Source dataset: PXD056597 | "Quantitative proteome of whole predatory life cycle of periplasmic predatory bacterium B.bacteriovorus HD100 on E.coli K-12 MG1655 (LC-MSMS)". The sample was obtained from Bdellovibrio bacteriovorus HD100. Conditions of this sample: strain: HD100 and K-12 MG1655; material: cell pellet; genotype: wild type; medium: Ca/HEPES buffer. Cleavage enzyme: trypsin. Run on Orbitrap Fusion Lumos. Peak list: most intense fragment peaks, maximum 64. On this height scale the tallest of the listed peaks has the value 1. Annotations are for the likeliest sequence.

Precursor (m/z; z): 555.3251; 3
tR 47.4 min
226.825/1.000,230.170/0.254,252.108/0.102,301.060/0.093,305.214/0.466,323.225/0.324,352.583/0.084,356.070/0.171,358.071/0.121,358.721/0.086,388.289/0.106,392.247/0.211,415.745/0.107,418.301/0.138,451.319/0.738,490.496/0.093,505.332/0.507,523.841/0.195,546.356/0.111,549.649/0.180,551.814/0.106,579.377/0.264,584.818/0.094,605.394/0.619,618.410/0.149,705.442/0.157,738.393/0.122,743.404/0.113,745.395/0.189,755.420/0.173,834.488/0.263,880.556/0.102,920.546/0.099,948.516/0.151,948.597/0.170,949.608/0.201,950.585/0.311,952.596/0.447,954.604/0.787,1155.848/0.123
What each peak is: 305.214 -> intact tag, 358.721 -> y3++, 415.745 -> y4++, 418.301 -> b1, 451.319 -> y1, 505.332 -> b2, 549.649 -> parent-NH3+++, 579.377 -> y2, 618.410 -> b3, 705.442 -> b4, 834.488 -> b5, 948.516 -> b6
Rank 1: (tmtpro)-LSLSENHQK(tmtpro), probability 99%
Elemental formula: C60[13C]14H124N16[15N]4O22; Intensity explained: 33%; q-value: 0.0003; Source protein: Uncharacterized protein (Bd2687, Q6MJT1); Species: Bdellovibrio bacteriovorus; Order not shown by the fragments: none